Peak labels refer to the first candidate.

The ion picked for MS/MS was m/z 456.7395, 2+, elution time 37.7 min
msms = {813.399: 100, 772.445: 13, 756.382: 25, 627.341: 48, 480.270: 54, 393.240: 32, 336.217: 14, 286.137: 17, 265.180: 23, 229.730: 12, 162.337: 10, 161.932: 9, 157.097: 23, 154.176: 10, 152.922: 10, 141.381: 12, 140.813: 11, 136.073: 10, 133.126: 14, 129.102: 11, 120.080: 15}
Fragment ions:
265.180  y2+
336.217  y3+
393.240  y4+
480.270  y5+
627.341  y6+
756.382  y7+
813.399  y8+
157.097  b2+
286.137  b3+
133.126  y1-H2O+
129.102  a2+
120.080  immonium F
Ranking:
1. VGEFSGANK[+4.0251] (prob. 99%)
Matched intensity: 79%
Bond coverage: 7 of 8
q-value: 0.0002
Protein match: Thioredoxin (TXN, P10599)
Residues: 86-94
Species: Homo sapiens

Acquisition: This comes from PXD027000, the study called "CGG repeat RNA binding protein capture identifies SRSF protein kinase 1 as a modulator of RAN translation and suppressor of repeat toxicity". Species of origin: Homo sapiens. The sample: strain: HEK293T; material: cells; extract: FLAG pull-down of PP7-tagged RNA. Proteolysis: trypsin. Fragment spectra were generated by HCD and measured on Orbitrap Fusion.